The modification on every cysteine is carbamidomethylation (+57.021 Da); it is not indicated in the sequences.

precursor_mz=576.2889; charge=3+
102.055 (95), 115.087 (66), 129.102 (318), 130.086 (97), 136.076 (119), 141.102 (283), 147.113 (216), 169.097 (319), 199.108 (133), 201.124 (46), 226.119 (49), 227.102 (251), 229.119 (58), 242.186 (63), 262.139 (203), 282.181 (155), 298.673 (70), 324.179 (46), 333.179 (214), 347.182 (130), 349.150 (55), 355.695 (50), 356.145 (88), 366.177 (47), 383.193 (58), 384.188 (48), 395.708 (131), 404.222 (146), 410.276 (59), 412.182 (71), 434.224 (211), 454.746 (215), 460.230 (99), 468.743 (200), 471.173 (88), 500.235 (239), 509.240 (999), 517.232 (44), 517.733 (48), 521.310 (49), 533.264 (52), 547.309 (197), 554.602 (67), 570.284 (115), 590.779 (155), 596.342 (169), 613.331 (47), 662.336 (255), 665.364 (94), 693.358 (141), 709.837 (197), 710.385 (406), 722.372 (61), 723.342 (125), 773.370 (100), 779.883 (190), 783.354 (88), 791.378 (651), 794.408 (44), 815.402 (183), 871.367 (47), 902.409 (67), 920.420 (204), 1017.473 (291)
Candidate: PALKEGNPEEDLTADK (prob. 0.99)
Modified residues: none
Molecular formula: C73H119N19O29
Monoisotopic mass: 1725.8421 Da
Bonds covered: 14 of 15
Protein match: Macrophage-capping protein (CAPG, P40121)
Location: 228-243
Measured neutral mass: 1725.845 Da
Ions assigned:
* 102.055 = E immonium
* 129.102 = y1-H2O+
* 130.086 = y1-NH3+
* 141.102 = a2+
* 147.113 = y1+
* 169.097 = b2+
* 199.108 = internal PE-CO
* 201.124 = internal DL-CO
* 227.102 = internal PE
* 229.119 = internal DL
* 242.186 = internal LK
* 262.139 = y2+
* 282.181 = b3+
* 298.673 = b6++
* 333.179 = y3+
* 347.182 = b7-NH3++
* 355.695 = b7++
* 356.145 = internal PEE
* 395.708 = b8-NH3++
* 404.222 = b8++
* 410.276 = b4+
* 434.224 = y4+
* 460.230 = b9-NH3++
* 468.743 = b9++
* 471.173 = internal PEED
* 500.235 = y9-H2O++
* 509.240 = y9++
* 521.310 = b5-H2O+
* 533.264 = b10++
* 547.309 = y5+
* 570.284 = precursor-H2O+++
* 590.779 = b11++
* 596.342 = b6+
* 662.336 = y6+
* 693.358 = b7-NH3+
* 710.385 = b7+
* 723.342 = y13++
* 773.370 = y7-H2O+
* 779.883 = y14++
* 791.378 = y7+
* 815.402 = y15++
* 902.409 = y8-H2O+
* 920.420 = y8+
* 1017.473 = y9+

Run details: Sample from Homo sapiens. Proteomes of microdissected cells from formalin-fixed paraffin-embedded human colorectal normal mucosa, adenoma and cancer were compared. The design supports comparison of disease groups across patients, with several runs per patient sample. Sample details: material: colorectal tissue, microdissected cells (FFPE); clinical group: adenoma. Peptides were generated by digestion with trypsin. The fragmentation method was HCD.